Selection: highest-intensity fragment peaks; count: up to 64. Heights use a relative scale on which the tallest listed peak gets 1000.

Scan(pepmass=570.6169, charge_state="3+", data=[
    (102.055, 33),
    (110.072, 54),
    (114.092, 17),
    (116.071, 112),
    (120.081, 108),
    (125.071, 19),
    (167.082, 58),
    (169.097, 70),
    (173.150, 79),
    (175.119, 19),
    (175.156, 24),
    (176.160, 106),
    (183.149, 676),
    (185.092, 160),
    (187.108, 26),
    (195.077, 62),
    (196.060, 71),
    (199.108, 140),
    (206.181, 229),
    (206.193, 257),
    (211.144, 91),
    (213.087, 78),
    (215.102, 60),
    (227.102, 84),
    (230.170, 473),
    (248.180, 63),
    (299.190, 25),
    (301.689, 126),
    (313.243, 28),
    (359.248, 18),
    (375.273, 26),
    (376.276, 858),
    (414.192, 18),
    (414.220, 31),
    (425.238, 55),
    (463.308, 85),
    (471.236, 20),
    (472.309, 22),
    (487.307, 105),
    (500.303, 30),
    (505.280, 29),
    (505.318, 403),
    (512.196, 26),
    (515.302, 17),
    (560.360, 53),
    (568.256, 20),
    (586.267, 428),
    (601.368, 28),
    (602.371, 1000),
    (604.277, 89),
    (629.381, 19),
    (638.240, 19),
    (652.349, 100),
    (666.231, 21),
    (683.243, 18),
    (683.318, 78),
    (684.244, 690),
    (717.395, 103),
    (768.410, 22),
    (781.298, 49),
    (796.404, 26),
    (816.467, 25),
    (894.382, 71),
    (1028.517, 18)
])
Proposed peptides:
- [+229.1629]-S[+79.9663]DGDPIVDPEK[+229.1629] | confident
Formula: C65[13C]8H119N14[15N]2O28P
Calculated monoisotopic mass: 1708.8326 Da
Matched intensity: 75%
Backbone bonds with an ion: 8 of 10
Protein's organism: Homo sapiens
Order not shown by the fragments: S1-D2, G3-D4
Fragment ions: 102.055 -> immonium E, 183.149 -> internal PI-CO, 185.092 -> internal DP-CO, 187.108 -> internal VD-CO, 199.108 -> internal PE-CO, 211.144 -> internal PI, 213.087 -> internal DP, 215.102 -> internal VD, 227.102 -> internal PE, 230.170 -> cleaved tag, 301.689 -> y(3)++, 359.248 -> y(1)-NH3, 376.276 -> y(1), 414.220 -> b(2)-H3PO4, 425.238 -> internal DPIV, 471.236 -> b(3)-H3PO4, 487.307 -> y(2)-H2O, 505.318 -> y(2), 512.196 -> b(2), 586.267 -> b(4)-H3PO4, 602.371 -> y(3), 666.231 -> b(4)-H2O, 683.318 -> b(5)-H3PO4, 684.244 -> b(4), 717.395 -> y(4), 781.298 -> b(5), 796.404 -> b(6)-H3PO4, 816.467 -> y(5), 894.382 -> b(6)

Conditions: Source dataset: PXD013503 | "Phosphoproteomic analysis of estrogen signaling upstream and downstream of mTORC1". Material from Homo sapiens was analysed. The sample: strain: MCF-7; material: cells; mixed conditions: estrogen; estrogen plus rapamycin. MS/MS acquired on Q Exactive.